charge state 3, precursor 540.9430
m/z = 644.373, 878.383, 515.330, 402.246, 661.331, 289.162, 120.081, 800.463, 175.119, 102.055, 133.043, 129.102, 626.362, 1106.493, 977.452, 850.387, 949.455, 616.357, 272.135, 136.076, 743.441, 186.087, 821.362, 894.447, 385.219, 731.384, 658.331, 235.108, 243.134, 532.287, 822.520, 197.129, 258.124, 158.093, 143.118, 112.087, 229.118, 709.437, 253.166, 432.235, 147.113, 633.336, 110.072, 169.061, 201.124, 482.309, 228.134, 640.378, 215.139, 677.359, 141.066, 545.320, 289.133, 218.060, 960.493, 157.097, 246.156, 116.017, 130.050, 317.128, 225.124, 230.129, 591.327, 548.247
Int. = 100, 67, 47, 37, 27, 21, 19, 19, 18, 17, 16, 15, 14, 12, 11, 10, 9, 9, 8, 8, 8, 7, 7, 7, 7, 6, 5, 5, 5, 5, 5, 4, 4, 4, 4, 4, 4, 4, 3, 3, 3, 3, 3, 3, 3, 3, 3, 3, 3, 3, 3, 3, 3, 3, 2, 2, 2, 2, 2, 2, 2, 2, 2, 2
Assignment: LRDFEC(+57.02)GVELINR (confidence 0.99)
PTMs: carbamidomethylation on C6
Chemical formula: C69H113N21O22S
Theoretical neutral mass: 1619.8090 Da
Explained intensity: 83%
Bond coverage: 10 of 12
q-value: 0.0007
Observed mass: 1619.807 Da
Order not fixed by the main ion series: L1-D3
Fragment assignments:
y5: 644.37
b7: 878.38
y4: 515.33
y3: 402.25
b5: 661.33
y2: 289.16
immonium F: 120.08
y7: 800.46
y1: 175.12
immonium E: 102.06
immonium C(cam): 133.04
internal GV-28: 129.10
y5-18: 626.36
b9: 1106.49
b8: 977.45
a7: 850.39
a8: 949.46
y2-17: 272.14
y6: 743.44
b6: 821.36
b3: 385.22
internal EL: 243.13
b4: 532.29
y1-17: 158.09
immonium R-17: 112.09
internal VE: 229.12
b2-17: 253.17
a5: 633.34
internal VE-28: 201.12
internal IN: 228.13
internal EL-28: 215.14
internal C(+57.02)G: 218.06
y8: 960.49
internal GV: 157.10
internal C(+57.02)GV: 317.13
internal EL-18: 225.12
internal RDFE: 548.25

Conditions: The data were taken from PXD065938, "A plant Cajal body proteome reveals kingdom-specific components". Sample organism: Nicotiana benthamiana. Experimental condition: material: leaf; extract: streptavidin-enriched biotinylated proteins; treatment: biotin labelling; method: Q Exactive HF, top7; pooled peak list. The proteins had been digested by trypsin. Charge deconvolution was applied to those fragments whose charge was readable.